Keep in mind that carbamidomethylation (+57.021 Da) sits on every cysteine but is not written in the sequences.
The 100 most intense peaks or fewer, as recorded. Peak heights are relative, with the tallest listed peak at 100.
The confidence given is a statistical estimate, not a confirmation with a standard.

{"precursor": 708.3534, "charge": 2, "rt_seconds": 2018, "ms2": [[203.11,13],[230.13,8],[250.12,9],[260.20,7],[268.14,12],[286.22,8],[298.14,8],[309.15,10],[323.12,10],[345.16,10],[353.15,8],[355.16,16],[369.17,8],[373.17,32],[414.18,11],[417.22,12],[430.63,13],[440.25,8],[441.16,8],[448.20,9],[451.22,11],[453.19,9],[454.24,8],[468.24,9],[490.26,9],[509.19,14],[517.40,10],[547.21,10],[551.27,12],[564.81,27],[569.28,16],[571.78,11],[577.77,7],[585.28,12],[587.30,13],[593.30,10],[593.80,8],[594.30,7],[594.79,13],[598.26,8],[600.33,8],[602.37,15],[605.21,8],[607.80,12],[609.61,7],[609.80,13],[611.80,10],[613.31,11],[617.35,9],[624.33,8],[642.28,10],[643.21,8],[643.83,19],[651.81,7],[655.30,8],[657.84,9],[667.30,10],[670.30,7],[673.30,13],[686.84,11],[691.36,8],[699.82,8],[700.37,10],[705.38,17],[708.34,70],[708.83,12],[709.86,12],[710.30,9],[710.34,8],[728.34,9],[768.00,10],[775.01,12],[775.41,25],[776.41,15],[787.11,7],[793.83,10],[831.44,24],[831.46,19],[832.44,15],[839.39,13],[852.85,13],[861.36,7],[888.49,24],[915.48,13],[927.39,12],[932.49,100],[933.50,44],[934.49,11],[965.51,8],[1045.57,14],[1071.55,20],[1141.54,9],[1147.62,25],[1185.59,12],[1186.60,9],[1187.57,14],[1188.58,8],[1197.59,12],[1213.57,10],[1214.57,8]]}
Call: MVNS[-18.0106]NLASVEELK
Confidence: tentative, 40%
Observed mass: 1414.692 Da
What each peak is: y2 (260.20), b3 (345.16), b4 (414.18), y11 2+ (593.30), y11 2+ isotope (593.80), y11 2+ 2nd isotope (594.30), y5-NH3 (600.33), y5 (617.35), y7 (775.41), y7 isotope (776.41), y8 (888.49), y10 (1071.55), y11 (1185.59), y11 isotope (1186.60)

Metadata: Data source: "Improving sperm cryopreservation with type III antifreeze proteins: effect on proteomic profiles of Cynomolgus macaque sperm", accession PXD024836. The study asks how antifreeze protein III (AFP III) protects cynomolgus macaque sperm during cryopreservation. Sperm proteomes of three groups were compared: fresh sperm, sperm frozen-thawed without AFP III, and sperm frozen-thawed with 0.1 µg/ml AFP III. Conditions of this sample: organism: Macaca fascicularis; material: sperm. Digest: trypsin. MS/MS acquired on timsTOF Pro.